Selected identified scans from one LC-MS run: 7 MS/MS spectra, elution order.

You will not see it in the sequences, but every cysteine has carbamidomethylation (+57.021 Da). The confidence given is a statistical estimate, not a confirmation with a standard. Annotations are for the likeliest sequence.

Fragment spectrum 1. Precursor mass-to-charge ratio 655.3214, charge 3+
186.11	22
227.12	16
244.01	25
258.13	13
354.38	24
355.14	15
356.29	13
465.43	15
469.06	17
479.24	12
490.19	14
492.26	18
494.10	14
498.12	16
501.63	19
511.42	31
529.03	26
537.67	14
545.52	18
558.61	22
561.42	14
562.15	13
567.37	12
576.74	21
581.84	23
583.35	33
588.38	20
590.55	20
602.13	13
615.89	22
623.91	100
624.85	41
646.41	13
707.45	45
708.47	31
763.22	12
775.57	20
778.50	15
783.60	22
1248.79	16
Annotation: 707.45 y6; 354.38 y6²⁺; 778.50 y7 +A; 623.91 y11²⁺; 775.57 y14²⁺ +TSN; 186.11 b2 +AN; 258.13 y2-NH3; 498.12 b5-H2O; 511.42 y4 or y9²⁺
Possible identities:
- ANTQTSNPENEAPVHVQK 90%
Theoretical neutral mass: 1962.9395 Da
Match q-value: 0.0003
Taxon: Methylorubrum extorquens
Order taken from the database: A1-N2, T3-Q4, T5-N7, P8-E11, P13-K18

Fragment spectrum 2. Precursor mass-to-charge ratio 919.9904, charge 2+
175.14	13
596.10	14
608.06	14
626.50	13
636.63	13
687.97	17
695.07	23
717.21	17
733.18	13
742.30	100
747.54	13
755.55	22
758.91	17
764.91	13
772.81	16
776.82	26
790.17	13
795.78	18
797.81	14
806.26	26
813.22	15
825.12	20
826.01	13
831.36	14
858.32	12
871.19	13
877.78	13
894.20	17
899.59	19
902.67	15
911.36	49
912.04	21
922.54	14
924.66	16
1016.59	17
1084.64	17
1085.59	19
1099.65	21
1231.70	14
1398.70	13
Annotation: 175.14 y1 +R; 1084.64 y11; 742.30 y14²⁺ +RLE; 626.50 b6; 755.55 b7 +E; 733.18 y14-H2O²⁺; 924.66 b9-NH3; 797.81 y8 or b16²⁺; 911.36 prec-H2O²⁺
Possible identities:
- AVADRLEGETLGNAPVAR 90%
Theoretical neutral mass: 1837.9646 Da
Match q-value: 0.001
Taxon: Methylorubrum extorquens
Order taken from the database: A1-D4, R5-L6, G8-A17

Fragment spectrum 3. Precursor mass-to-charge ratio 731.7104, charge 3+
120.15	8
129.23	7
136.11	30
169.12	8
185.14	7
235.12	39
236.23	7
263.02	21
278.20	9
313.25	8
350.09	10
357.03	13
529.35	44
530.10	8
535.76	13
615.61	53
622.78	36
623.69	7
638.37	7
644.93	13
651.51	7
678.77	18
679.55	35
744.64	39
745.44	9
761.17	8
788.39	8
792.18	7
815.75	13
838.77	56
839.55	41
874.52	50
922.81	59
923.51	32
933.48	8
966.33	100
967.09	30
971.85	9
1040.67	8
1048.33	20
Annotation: 792.18 y6; 529.35 y9²⁺ +PPA; 622.78 y10²⁺ +W; 678.77 y11²⁺ +I; 744.64 y12²⁺ +M; 838.77 y14²⁺ +GM; 615.61 y16³⁺ +PA; 966.33 y17²⁺ +S; 263.02 b2 +VY; 350.09 b3 +S; 313.25 y2-H2O; 235.12 a2; 922.81 y16²⁺ or b17-H2O²⁺; 136.11 imm. Y
Possible identities:
- VYSPAGMMIWPPANAIYRR 90%
Theoretical neutral mass: 2192.1023 Da
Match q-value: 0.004
Order taken from the database: V1-Y2, P4-A5, G6-M7, P11-A13, N14-R19

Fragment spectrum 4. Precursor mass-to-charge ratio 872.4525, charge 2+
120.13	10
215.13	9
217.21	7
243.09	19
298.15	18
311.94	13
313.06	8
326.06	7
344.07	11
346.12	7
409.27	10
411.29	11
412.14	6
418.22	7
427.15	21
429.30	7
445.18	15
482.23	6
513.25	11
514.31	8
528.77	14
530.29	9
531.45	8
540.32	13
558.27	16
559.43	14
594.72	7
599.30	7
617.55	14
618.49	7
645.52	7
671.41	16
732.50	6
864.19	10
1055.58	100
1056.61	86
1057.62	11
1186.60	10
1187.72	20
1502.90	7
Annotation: 418.22 y4; 1055.58 y10; 528.77 y10²⁺; 1186.60 y11 +M; 243.09 b2 +IE; 344.07 b3 +T; 445.18 b4 +T; 558.27 b5 +L; 599.30 y6-H2O; 326.06 b3-H2O; 427.15 b4-H2O; 540.32 b5-H2O; 671.41 b6-H2O; 215.13 a2; 530.29 a5; 864.19 prec-NH3²⁺
Possible identities:
- IETTLMPLLDAQGEGR 99%
Theoretical neutral mass: 1742.8873 Da
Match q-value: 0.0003
Order taken from the database: I1-E2, P7-Q12, G13-R16

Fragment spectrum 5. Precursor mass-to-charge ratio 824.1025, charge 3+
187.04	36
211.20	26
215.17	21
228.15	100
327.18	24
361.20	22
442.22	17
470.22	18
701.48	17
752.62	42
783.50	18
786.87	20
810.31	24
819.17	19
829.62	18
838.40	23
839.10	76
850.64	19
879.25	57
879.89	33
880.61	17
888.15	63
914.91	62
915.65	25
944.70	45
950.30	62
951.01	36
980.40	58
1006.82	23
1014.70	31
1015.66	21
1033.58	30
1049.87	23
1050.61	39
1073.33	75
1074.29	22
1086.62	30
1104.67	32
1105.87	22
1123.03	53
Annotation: 361.20 y3 +EGR; 850.64 y15²⁺; 879.25 y16²⁺ +G; 914.91 y17²⁺ +A; 950.30 y18²⁺ +A; 1049.87 y20²⁺ +AQ; 215.17 b2 +DV; 187.04 a2
Possible identities:
- DVSAAQAAGLTNAIIDRLTLDEGR 90%
Theoretical neutral mass: 2469.2823 Da
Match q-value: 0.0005
Taxon: Methylorubrum extorquens
Order taken from the database: D1-V2, S3-A4, A5-Q6, L10-D21, E22-R24

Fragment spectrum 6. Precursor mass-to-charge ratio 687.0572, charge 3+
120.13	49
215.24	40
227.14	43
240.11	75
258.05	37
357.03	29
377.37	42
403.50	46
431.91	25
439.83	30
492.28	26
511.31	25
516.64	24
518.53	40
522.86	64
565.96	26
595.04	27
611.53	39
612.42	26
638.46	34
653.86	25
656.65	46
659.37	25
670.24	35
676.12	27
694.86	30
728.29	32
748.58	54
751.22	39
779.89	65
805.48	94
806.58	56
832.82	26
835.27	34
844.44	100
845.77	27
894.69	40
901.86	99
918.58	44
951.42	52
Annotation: 611.53 y5; 748.58 y6 +H; 805.48 y7 +G; 403.50 y7²⁺; 918.58 y8 +L; 516.64 y9²⁺ +L; 694.86 y12²⁺ +LEN; 751.22 y13²⁺ +L; 779.89 y14²⁺ +G; 844.44 y15²⁺ +E; 901.86 y16²⁺ +D; 951.42 y17²⁺ +V; 258.05 b3 +GTV; 656.65 b13²⁺; 806.58 y7 13C
Possible identities:
- GTVDEGLLENLLGHPLILR 99%
Theoretical neutral mass: 2058.1473 Da
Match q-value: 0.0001
Taxon: Methylorubrum extorquens
Order taken from the database: G1-T2, L8-N10, P15-R19

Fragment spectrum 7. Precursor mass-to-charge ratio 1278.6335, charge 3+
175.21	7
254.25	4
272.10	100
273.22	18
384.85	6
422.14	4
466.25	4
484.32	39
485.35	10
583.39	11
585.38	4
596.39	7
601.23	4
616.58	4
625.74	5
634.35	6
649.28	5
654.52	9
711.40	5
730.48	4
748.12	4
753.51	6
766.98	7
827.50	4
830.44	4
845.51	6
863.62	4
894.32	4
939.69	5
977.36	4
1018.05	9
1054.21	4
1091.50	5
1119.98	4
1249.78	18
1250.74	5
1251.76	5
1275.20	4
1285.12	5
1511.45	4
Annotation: 175.21 y1 +R; 272.10 y2 +P; 484.32 y4 +PD; 583.39 y5 +V; 654.52 y6 +A; 753.51 y7 +V; 939.69 y9 +GE; 1249.78 y12 +PNV; 634.35 b6; 254.25 y2-H2O; 466.25 y4-H2O; 730.48 b7-NH3; 830.44 b8-H2O; 485.35 y4 13C; 1250.74 y12 13C
Possible identities:
- STLFNALTQTAAAQAANYPFCTIEPNVGEVAVPDPR 90%
Theoretical neutral mass: 3832.8730 Da
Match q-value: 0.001
Order taken from the database: S1-A6, L7-E24, P25-V27, G28-E29, P33-D34

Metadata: Species of origin: Methylorubrum extorquens PA1. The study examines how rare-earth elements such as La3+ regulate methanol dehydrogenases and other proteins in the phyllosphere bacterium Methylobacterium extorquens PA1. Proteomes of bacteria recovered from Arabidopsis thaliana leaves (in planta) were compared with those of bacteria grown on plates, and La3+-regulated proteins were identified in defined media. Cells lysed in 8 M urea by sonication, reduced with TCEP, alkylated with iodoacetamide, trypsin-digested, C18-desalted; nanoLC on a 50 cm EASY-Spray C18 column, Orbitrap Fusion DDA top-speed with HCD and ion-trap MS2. Sample conditions: strain: PA1; material: bacterial cells. Protein cleavage by trypsin. Acquired on Orbitrap Fusion with HCD. Fragment tolerance: 0.5 m/z.